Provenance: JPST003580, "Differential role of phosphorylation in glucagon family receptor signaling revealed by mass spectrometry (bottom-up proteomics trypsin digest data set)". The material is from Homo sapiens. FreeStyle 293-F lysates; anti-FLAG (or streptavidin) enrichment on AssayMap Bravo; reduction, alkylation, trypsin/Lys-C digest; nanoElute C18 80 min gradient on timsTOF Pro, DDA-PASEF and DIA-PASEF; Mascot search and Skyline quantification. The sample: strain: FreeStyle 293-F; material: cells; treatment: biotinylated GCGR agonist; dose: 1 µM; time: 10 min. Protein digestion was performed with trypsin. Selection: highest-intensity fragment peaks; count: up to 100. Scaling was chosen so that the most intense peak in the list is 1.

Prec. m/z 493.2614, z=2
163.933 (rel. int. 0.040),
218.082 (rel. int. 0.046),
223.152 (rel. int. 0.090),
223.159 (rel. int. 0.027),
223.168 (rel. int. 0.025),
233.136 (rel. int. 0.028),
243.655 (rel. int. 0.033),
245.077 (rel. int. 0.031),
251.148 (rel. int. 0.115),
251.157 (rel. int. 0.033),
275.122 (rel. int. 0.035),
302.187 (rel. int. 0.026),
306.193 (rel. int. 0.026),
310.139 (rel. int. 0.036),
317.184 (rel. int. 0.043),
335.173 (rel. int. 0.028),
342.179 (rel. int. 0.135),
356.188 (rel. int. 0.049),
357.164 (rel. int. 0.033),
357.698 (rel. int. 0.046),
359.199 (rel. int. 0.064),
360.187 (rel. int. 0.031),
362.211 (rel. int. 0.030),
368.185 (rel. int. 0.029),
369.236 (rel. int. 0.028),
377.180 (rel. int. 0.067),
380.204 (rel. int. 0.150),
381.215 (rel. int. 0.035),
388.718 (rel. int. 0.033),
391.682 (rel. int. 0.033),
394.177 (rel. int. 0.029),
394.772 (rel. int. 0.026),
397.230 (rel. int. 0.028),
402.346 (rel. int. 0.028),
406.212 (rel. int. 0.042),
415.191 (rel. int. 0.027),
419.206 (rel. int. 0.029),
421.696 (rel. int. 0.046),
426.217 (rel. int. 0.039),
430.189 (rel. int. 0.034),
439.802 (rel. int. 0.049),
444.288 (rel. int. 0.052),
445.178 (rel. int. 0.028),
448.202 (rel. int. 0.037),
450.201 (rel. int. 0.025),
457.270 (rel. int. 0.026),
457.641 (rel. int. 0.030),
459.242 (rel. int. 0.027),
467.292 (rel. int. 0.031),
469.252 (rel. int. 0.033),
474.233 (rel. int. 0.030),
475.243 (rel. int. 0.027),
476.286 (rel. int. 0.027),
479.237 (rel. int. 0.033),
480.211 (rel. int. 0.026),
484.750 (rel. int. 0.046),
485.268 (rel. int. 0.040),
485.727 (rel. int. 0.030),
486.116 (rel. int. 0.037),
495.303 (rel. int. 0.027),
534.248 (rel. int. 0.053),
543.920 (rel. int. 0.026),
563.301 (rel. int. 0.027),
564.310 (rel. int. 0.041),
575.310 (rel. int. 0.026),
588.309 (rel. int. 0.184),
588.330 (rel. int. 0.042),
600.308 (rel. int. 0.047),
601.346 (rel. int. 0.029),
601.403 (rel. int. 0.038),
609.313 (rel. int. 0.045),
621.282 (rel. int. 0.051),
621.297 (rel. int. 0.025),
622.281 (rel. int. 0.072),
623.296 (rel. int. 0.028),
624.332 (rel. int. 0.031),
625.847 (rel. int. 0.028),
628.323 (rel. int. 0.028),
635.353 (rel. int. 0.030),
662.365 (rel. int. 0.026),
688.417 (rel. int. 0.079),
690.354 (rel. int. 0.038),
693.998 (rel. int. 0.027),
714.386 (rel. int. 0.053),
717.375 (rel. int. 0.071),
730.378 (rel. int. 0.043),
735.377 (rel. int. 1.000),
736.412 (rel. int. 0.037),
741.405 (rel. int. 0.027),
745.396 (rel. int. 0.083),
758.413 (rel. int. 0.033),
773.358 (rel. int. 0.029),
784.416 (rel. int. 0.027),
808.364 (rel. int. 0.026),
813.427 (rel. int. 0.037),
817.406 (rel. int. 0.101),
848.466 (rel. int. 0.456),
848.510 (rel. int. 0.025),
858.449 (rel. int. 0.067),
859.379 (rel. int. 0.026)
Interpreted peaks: a(2)+ 223.159, b(2)-H2O+ 233.136, b(2)+ 251.148, y(3)-NH3+ 342.179, y(3)+ 359.199, int(FTQ) 377.180, b(3)-H2O+ 380.204, b(7)++ 406.212, y(4)-H2O+ 469.252, int(FTQP) 474.233, prec-NH3++ 484.750, y(5)+ 588.309, b(5)-H2O+ 609.313, y(6)-H2O+ 717.375, y(6)+ 735.377, y(7)+ 848.466
Putative IDs:
- HLFTQPSR - 99%
Modifications: none
Elemental formula: C44H68N14O12
Calculated mass: 984.5141 Da
Explained intensity: 45%
Bond coverage: 5 of 7
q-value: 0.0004
Protein: Transmembrane protein 135 (TMEM135, Q86UB9)
Position in protein: 280-287
Taxon: Homo sapiens
Observed mass: 984.508 Da
Order taken from the database: T4-Q5, P6-S7